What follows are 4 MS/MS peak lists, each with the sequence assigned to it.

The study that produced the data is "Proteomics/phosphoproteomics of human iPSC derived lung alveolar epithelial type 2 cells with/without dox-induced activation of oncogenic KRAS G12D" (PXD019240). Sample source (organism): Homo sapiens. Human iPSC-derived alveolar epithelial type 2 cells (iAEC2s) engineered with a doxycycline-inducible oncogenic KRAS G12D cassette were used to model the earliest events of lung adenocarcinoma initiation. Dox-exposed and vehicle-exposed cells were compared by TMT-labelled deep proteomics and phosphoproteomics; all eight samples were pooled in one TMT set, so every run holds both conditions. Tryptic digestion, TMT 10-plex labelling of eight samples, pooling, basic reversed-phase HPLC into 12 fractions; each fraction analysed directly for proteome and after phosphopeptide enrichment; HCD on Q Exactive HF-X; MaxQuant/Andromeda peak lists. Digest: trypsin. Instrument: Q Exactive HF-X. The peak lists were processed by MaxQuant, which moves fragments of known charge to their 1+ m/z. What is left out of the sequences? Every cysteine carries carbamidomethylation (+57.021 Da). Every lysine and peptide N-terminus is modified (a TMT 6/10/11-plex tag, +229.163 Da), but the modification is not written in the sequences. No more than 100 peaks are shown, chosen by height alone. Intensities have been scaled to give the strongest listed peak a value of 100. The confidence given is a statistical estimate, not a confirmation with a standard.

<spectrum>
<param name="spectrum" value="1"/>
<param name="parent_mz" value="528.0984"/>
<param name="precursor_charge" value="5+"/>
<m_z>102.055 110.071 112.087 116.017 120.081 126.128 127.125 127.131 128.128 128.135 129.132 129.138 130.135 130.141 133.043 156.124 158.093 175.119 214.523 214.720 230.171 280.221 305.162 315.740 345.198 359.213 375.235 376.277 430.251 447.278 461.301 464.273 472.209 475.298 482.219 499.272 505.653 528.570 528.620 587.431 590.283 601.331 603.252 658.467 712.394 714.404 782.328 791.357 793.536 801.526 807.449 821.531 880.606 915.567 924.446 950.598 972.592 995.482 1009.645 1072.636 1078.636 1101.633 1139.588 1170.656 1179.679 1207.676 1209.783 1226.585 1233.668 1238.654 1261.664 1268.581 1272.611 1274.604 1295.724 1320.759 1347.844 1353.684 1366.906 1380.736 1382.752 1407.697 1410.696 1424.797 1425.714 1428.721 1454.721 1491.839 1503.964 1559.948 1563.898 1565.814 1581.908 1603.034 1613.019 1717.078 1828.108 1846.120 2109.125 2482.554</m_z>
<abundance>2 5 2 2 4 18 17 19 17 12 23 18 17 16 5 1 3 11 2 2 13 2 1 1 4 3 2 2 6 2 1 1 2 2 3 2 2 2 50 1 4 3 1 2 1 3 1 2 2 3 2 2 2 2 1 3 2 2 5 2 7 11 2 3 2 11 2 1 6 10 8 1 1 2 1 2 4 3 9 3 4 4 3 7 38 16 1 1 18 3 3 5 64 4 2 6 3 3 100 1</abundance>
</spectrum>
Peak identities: y_1 +K 376.277; y_3 +FK 880.606; y_4 +E 1009.645; y_5 +K 1366.906; y_6 +H 1503.964; y_7 +V 1603.034; y_8 +N 1717.078; y_9 +E 1846.120; b_1 +E 359.213; b_2 +A 430.251; b_3 +C 590.283; b_5 +SN 791.357; y_9-H2O 1828.108; E immonium 102.055; H immonium 110.071; F immonium 120.081; C(cam) immonium 133.043; cleaved tag 230.171; tag reporter 126.128; tag reporter 127.125; tag reporter 127.131; tag reporter 128.128; tag reporter 128.135; tag reporter 129.132; tag reporter 129.138; tag reporter 130.135; tag reporter 130.141
Candidates, best first: {"EACSNENVHKEFKK": "high"}
Share of listed intensity explained: 35%
Bond coverage: 11 of 13
Observed mass: 2635.456 Da
Residues the ladder does not order: S4-N5, F12-K13

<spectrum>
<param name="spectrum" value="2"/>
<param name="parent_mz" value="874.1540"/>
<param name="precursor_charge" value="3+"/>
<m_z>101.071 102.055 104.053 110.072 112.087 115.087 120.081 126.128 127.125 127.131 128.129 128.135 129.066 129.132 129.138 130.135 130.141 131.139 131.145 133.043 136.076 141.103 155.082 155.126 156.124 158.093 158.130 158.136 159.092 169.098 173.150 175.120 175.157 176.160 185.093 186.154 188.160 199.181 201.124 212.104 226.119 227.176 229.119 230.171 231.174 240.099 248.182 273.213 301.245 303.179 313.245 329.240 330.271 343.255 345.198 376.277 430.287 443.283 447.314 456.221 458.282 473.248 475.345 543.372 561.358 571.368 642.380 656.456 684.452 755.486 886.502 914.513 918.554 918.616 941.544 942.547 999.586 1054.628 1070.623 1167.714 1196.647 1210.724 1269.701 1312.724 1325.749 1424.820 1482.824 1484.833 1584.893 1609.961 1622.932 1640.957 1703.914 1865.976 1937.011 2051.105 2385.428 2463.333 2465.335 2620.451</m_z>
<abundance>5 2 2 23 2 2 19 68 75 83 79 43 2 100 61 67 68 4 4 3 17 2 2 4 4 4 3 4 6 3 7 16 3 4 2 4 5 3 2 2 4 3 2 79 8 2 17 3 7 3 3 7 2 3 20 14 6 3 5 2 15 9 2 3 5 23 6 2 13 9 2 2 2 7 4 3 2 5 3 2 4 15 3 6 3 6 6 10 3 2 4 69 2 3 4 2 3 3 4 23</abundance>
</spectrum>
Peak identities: y_1 +K 376.277; y_2 +A 447.314; y_3 +N 561.358; y_4 +K 918.616; y_6 +YE 1210.724; y_7 +D 1325.749; y_8 +V 1424.820; y_11 +YYD 1865.976; y_12 +A 1937.011; b_1 +D 345.198; b_2 +L 458.282; b_3 +L 571.368; b_4 +I 684.452; b_5 +A 755.486; b_6 +Y 918.554; b_8 +YD 1196.647; a_2 430.287; a_3 543.372; a_4 656.456; precursor 2620.451; E immonium 102.055; Y immonium 136.076; cleaved tag 230.171; tag reporter 126.128; tag reporter 127.125; tag reporter 127.131; tag reporter 128.129; tag reporter 128.135; tag reporter 129.132; tag reporter 129.138; tag reporter 130.135; tag reporter 130.141; tag reporter 131.139; tag reporter 131.145; cleaved tag iso1 231.174
Candidates, best first: {"DLLIAYYDVDYEKNAK": "high"}
Share of listed intensity explained: 72%
Bond coverage: 13 of 15
Observed mass: 2619.440 Da
Residues the ladder does not order: Y7-D8, Y11-E12

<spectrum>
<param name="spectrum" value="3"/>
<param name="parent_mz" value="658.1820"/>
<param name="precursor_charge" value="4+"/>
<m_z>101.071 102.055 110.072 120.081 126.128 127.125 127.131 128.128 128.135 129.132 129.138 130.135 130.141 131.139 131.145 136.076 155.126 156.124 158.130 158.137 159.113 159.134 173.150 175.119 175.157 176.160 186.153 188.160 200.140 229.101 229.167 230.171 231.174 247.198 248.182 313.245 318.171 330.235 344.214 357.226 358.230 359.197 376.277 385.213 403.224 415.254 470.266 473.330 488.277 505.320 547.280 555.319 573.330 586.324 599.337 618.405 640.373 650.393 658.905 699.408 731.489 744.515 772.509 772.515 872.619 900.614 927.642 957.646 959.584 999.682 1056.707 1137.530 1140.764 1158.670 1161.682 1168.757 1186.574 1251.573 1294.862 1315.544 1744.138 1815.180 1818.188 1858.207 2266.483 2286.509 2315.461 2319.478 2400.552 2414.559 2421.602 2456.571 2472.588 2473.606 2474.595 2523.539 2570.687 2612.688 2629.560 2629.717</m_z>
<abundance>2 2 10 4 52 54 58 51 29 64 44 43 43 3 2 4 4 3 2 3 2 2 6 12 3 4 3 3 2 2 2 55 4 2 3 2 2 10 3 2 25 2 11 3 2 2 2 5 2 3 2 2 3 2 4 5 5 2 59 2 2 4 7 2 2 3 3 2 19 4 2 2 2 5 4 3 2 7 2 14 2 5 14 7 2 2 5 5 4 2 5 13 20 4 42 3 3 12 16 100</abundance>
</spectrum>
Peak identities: y_1 +R 175.119; y_6 900.614; y_7 +G 957.646; y_8 +V 1056.707; y_13 1858.207; y_15 +AK 2286.509; b_1 +N 344.214; b_2 +A 415.254; b_3 +K 772.509; y_12-NH3 1744.138; a_3 744.515; precursor 2629.717; F immonium 120.081; cleaved tag 230.171; tag reporter 126.128; tag reporter 127.125; tag reporter 127.131; tag reporter 128.128; tag reporter 128.135; tag reporter 129.132; tag reporter 129.138; tag reporter 130.135; tag reporter 130.141; tag reporter 131.139; tag reporter 131.145; cleaved tag iso1 231.174
Candidates, best first: {"NAKPLSFKVGVGKVIR": "fairly high"}
Share of listed intensity explained: 59%
Bond coverage: 7 of 15
Observed mass: 2628.699 Da
Residues the ladder does not order: P4-K8, V11-I15

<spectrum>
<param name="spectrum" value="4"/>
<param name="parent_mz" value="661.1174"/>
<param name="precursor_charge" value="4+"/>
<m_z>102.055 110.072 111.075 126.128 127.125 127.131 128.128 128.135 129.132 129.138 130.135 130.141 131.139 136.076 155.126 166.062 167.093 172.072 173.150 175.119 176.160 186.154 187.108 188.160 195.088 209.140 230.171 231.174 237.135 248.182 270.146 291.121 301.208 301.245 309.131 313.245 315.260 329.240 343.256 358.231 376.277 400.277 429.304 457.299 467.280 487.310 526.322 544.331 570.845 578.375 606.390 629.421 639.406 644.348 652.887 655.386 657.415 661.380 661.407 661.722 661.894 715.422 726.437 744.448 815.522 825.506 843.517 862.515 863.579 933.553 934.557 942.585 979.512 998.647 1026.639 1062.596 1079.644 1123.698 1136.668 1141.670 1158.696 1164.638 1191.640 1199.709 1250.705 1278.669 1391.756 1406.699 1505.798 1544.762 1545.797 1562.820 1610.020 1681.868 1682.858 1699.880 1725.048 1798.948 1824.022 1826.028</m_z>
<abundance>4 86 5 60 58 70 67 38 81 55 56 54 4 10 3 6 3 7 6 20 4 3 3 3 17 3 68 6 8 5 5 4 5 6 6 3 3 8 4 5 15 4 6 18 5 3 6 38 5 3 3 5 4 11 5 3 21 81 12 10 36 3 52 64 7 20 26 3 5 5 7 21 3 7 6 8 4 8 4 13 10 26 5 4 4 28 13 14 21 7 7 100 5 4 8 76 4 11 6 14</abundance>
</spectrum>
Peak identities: y_1 +R 175.119; y_5 862.515; y_6 +A 933.553; y_6++ 467.280; y_7 +E 1062.596; y_8 +E 1191.640; y_9 +S 1278.669; y_10 +L 1391.756; y_11 +N 1505.798; y_12 +G 1562.820; y_13 +H 1699.880; y_14 +V 1798.948; b_1 +A 301.208; b_2 +G 358.231; b_3 +V 457.299; b_4 +S 544.331; b_5 +I 657.415; b_6 +S 744.448; b_7 +V 843.517; b_8 +V 942.585; b_9 +H 1079.644; b_10 +G 1136.668; b_11 +N 1250.705; y_12-NH3 1545.797; y_13-H2O 1681.868; y_13-NH3 1682.858; b_4-H2O 526.322; b_5-H2O 639.406; b_6-H2O 726.437; b_7-H2O 825.506; a_3 429.304; a_5 629.421; a_7 815.522; int HG-CO 167.093; int GN 172.072; int VS 187.108; int HG 195.088; int VH-CO 209.140; int VH 237.135; int HGN 309.131; E immonium 102.055; H immonium 110.072; cleaved tag 230.171; tag reporter 126.128; tag reporter 127.125; tag reporter 127.131; tag reporter 128.128; tag reporter 128.135; tag reporter 129.132; tag reporter 129.138; tag reporter 130.135; tag reporter 130.141; tag reporter 131.139; H immonium iso1 111.075; cleaved tag iso1 231.174
Candidates, best first: {"AGVSISVVHGNLSEEAAKQMR": "high"}
Share of listed intensity explained: 77%
Bond coverage: 17 of 20
Observed mass: 2640.440 Da
Residues the ladder does not order: A17-M20